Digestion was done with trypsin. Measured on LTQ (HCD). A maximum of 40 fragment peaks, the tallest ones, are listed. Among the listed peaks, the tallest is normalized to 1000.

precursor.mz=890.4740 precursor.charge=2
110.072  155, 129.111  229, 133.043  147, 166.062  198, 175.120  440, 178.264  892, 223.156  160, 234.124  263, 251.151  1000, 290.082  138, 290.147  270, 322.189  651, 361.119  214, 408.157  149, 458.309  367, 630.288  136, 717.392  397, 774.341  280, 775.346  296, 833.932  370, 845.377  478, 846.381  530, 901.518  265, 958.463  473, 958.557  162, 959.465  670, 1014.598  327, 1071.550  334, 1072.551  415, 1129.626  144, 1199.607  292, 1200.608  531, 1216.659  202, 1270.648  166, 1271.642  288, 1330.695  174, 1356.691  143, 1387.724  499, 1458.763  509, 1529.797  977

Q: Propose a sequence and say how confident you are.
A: LHAAGNSDLAIGSDGLIR
ID confidence: very strong

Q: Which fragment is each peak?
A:
Imm-H 110.072
y1 175.120
a2 223.156
b2 251.151
b3 322.189
y4 458.309
y7 717.392
y17++ 833.932
y9 901.518
y10 1014.598
y11 1129.626
y12 1216.659
y13 1330.695
y14 1387.724
y15 1458.763
y16 1529.797
Probably co-isolated: FAC[+57.0215]EAGAIIAGSPQDDR, 2+, precursor 889.42. Ions: y2 290.147, y5 630.288, y7 774.341, y8 845.377, y9 958.463, y10 1071.550, y12 1199.607, y13 1270.648